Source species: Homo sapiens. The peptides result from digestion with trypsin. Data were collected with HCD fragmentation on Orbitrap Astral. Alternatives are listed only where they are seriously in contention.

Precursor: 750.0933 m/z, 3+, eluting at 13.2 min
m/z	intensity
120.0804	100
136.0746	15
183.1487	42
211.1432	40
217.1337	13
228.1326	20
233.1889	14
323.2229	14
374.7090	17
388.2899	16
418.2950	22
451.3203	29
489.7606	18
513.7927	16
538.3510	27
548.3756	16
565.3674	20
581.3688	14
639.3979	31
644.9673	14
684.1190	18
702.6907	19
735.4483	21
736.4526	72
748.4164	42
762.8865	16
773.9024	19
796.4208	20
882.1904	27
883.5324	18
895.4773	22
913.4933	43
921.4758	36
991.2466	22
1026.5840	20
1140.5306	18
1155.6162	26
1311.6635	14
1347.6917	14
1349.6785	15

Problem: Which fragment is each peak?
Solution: imm F 120.0804, y4 736.4526, b6 913.4933, b5-H2O 748.4164, int PI-CO 183.1487, int PI 211.1432, y3 639.3979, y1 451.3203, y2 538.3510, b8 1155.6162, b6-H2O 895.4773, b1 418.2950, b7 1026.5840, y5 883.5324

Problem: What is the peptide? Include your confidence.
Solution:
#1 [TMTpro]-ISSSSFIEPIFPTSK[TMTpro] (near certain)

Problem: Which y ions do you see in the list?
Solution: y1, y2, y3, y4 and y5.

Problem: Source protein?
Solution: Protein O-mannosyl-transferase TMTC3 (TMTC3, Q6ZXV5), residues 819 to 833.

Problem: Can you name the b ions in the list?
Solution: b1, b6, b7 and b8.